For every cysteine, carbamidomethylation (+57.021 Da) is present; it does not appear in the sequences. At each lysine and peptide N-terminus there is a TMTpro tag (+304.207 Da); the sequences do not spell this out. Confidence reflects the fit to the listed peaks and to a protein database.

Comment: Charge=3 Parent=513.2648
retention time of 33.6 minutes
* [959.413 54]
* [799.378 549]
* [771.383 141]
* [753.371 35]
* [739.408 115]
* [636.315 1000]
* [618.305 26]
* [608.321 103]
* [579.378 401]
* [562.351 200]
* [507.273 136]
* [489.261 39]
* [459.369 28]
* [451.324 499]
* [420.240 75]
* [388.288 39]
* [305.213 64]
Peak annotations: 451.324 y1 +K, 579.378 y2 +Q, 739.408 y3 +C, 420.240 b1 +D, 507.273 b2 +S, 636.315 b3 +E, 799.378 b4 +Y, 959.413 b5 +C, 562.351 y2-NH3, 489.261 b2-H2O, 618.305 b3-H2O, 608.321 a3, 771.383 a4, 305.213 intact tag
First choice: DSEYCQK [confident]
Modified residues: only the fixed ones
Calculated monoisotopic mass: 1536.7739 Da
Precursor error: -0.9 ppm
Share of listed intensity explained: 97%
Protein's organism: Homo sapiens

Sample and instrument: Organism of origin: Homo sapiens. Sample conditions: run type: fraction series; extract: whole proteome (no phospho-enrichment); tmt channels: vehicle (DMSO) or ALK inhibitor (AL1), monoculture or coculture with fibroblasts, 4 replicates each; fraction: 08. The protease here was trypsin. Instrument | Q Exactive.